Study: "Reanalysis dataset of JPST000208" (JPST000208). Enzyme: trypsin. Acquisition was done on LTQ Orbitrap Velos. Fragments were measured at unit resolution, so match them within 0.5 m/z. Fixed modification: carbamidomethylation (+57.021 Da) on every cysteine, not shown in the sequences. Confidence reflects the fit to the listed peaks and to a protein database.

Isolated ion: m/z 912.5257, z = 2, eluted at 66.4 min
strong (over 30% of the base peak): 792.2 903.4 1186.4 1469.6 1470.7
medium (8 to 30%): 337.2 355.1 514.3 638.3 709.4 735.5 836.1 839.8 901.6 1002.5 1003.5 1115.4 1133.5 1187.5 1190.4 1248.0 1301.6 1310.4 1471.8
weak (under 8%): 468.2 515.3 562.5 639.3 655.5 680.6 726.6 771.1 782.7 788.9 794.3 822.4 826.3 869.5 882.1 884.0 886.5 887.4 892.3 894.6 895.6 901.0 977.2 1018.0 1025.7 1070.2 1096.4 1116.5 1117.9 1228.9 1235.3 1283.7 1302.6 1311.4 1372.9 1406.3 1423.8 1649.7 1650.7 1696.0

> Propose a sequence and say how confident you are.
- KLLPADALVNCDLLLR (firm, 99%)

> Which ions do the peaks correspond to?
337.2 = b_3-18, 355.1 = b_3, 514.3 = y_4, 515.3 = y_4 isotope, 638.3 = b_6, 639.3 = b_6 isotope, 709.4 = b_7, 735.5 = y_13^2+, 792.2 = y_14^2+, 822.4 = b_8, 1002.5 = y_8, 1003.5 = y_8 isotope, 1115.4 = y_9, 1116.5 = y_9 isotope, 1186.4 = y_10, 1187.5 = y_10 isotope, 1283.7 = y_11-18, 1301.6 = y_11, 1302.6 = y_11 isotope, 1310.4 = b_12, 1311.4 = b_12 isotope, 1423.8 = b_13, 1469.6 = y_13, 1470.7 = y_13 isotope, 1649.7 = b_15, 1650.7 = b_15 isotope, 1696.0 = y_15

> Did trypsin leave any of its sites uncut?
The sequence shows 1: after K1.

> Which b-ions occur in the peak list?
b3, b6, b7, b8, b12, b13 and b15.

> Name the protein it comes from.
TBC1 domain family member 4 (TBC1D4, O60343), residues 1267 to 1282.